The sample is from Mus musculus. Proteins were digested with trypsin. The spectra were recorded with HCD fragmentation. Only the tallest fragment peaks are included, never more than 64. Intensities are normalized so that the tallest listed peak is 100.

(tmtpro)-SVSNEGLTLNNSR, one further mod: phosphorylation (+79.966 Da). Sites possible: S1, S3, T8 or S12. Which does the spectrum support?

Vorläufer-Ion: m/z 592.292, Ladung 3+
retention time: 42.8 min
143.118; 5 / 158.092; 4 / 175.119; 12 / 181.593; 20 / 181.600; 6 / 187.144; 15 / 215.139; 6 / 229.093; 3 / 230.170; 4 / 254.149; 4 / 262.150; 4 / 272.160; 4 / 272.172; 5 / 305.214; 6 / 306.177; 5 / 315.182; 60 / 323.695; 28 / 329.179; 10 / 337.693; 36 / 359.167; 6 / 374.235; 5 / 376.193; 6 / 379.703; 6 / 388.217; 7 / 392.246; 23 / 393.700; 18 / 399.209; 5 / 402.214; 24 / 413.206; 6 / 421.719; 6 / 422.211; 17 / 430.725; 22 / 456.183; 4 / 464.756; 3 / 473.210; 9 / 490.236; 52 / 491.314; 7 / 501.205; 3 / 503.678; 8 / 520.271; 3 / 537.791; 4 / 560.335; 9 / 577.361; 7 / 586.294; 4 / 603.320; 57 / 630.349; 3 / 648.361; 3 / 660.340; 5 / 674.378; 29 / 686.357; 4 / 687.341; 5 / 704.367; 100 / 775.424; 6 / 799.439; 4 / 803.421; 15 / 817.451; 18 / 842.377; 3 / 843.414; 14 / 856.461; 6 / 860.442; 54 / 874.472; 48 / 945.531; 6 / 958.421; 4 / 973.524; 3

The fragment evidence, b1 at 392.246 and b2 at 491.314, agrees with S3 but not with S1. The assignment to S3 agrees with y6 at 704.367, y7 at 817.451 and y8 at 874.472, while the assignment to T8 does not. There is a fit between y4 at 490.236, y5 at 603.320 and y6 at 704.367 and S3, and none between y4 at 490.236, y5 at 603.320 and y6 at 704.367 and S12. Modified at S3: (tmtpro)-SVS(ph)NEGLTLNNSR.

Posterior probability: 99%
Peak assignments:
- 175.119: y1
- 262.150: y2
- 376.193: y3
- 490.236: y4
- 603.320: y5
- 704.367: y6
- 817.451: y7
- 874.472: y8
- 392.246: b1
- 491.314: b2
- 958.421: b6
- 158.092: y1-NH3
- 359.167: y3-NH3
- 473.210: y4-NH3
- 686.357: y6-H2O
- 687.341: y6-NH3
- 799.439: y7-H2O
- 856.461: y8-H2O
- 560.335: b3-H3PO4
- 674.378: b4-H3PO4
- 803.421: b5-H3PO4
- 860.442: b6-H3PO4
- 973.524: b7-H3PO4
- 586.294: p-H2O+++
- 187.144: int(LT-CO)
- 215.139: int(LT)
- 229.093: int(NN)
- 254.149: int(GLT-H2O)
- 272.160: int(GLT)
- 329.179: int(TLN)
- 305.214: intact tag